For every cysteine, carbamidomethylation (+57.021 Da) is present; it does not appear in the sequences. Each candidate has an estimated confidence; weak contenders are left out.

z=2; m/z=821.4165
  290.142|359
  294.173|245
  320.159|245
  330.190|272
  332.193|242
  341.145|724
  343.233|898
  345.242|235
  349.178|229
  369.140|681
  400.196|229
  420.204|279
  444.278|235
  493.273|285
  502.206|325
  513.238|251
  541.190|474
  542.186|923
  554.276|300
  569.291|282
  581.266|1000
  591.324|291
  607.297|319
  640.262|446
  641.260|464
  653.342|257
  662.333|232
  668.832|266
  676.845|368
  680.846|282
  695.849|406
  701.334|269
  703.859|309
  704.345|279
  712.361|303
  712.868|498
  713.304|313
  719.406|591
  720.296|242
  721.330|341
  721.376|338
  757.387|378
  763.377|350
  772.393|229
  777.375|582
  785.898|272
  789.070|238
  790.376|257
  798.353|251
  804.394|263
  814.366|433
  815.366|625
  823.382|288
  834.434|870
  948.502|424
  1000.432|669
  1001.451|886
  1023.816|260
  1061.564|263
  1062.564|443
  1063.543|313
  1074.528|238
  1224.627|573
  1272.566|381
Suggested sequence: AFAQYNLDQFTPVK [99%]
Calculated mass: 1640.8199 Da; Mass error: -0.9 ppm; Bonds covered: 9 of 13; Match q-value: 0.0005; Source protein: F-actin-capping protein subunit alpha-2 (CAPZA2, P47755); Location: 53-66; Peptide ends: one end was not made by the enzyme
Annotated peaks: {"b5+": 581.266, "y3+": 343.233, "y7+": 834.434, "y6+": 719.406, "y13-NH3++": 777.375, "y10+": 1224.627, "y12++ isotope": 712.868, "y11++": 676.845, "y12-NH3++": 703.859, "y12++": 712.361, "y13++": 785.898, "y9+": 1061.564, "b7-H2O+": 790.376, "y4+": 444.278, "b4-H2O+": 400.196}

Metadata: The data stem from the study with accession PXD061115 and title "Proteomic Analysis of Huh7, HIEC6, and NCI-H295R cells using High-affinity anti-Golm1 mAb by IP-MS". The sample was obtained from Homo sapiens. Recorded for this sample: strain: NCI-H295R; treatment: control IgG pull-down; extract: immunoprecipitation. Cleaved with trypsin. Instrument used: Bruker Daltonics timsTOF series.